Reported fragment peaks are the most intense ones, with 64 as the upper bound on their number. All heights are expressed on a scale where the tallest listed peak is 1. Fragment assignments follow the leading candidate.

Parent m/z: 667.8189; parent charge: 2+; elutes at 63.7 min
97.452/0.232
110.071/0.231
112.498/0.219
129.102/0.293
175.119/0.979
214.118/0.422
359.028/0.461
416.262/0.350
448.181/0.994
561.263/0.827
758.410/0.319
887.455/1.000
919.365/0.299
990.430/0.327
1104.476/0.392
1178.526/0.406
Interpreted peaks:
175.12,y1 +R
416.26,y4 +ALG
758.41,y8
887.46,y9 +E
561.26,y11^2 +PD(na)
214.12,b2 +VN
448.18,b4 +PD(na)
919.37,b9
Proposed peptide: VNPDEVGGEALGR, carrying a sodium ion in place of a proton (+21.982 Da) at an undetermined site (probable)
Measured neutral mass: 1333.623 Da

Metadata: Proteolytic enzyme: trypsin. Tandem mass spectra were obtained on Q Exactive Plus.